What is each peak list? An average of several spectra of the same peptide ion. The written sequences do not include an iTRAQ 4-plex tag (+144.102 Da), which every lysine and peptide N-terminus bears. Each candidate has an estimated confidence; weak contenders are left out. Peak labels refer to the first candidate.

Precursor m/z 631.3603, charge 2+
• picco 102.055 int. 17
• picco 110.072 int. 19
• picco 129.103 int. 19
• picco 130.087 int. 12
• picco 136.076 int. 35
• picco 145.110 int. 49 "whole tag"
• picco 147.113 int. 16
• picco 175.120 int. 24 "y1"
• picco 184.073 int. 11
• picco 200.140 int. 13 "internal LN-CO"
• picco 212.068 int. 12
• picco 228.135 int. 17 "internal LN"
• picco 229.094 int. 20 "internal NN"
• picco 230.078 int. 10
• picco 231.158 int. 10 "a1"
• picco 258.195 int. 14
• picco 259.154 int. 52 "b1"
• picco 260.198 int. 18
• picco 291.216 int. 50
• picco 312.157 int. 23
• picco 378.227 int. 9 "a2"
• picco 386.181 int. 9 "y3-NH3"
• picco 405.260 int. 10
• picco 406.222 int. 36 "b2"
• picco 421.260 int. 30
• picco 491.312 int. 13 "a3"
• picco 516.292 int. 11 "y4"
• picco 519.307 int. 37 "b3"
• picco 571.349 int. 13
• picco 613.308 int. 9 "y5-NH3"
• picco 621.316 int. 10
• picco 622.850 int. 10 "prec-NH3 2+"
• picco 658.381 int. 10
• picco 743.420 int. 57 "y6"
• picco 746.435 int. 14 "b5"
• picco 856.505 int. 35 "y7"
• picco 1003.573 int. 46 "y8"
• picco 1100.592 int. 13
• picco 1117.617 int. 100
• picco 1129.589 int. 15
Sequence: NFLLNLNNR (near certain, 99%)
Mods: only the fixed ones
Molecular formula: C53[13C]3H92N17[15N]O15
Bonds covered: 5 of 8
Residues the ladder does not order: L4-N5, L6-N8

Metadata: Species of origin: Plasmodium falciparum. Fragmentation = HCD.